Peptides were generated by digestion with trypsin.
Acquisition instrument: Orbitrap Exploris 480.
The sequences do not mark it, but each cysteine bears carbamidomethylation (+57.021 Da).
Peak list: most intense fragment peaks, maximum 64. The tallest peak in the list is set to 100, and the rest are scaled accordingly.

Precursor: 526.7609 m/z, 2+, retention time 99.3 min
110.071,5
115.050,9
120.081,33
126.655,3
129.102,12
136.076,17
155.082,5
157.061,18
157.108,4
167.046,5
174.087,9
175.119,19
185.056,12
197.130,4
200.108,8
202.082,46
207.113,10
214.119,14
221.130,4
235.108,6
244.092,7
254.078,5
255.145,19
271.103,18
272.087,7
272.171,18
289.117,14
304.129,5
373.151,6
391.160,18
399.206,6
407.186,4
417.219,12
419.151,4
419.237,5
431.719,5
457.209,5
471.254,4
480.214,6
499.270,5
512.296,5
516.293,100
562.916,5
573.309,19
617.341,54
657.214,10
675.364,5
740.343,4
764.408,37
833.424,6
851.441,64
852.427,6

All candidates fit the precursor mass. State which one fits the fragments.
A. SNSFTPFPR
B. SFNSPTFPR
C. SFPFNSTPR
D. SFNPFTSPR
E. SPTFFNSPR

Option A: SNSFTPFPR. b and y ion matches: 9 for A, 5 for B, 3 for C, 3 for D and 2 for E.

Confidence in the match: confident, 99%
What each peak is: immonium F at 120.081, y1-H2O at 157.108, a2 at 174.087, y1 at 175.119, b2-NH3 at 185.056, b2 at 202.082, internal SF-CO at 207.113, internal SF at 235.108, y2-NH3 at 255.145, b3-H2O at 271.103, b3-NH3 at 272.087, y2 at 272.171, b3 at 289.117, y7-H2O++ at 417.219, y3 at 419.237, y4-NH3 at 499.270, y4 at 516.293, y5 at 617.341, y6 at 764.408, y7-H2O at 833.424, y7 at 851.441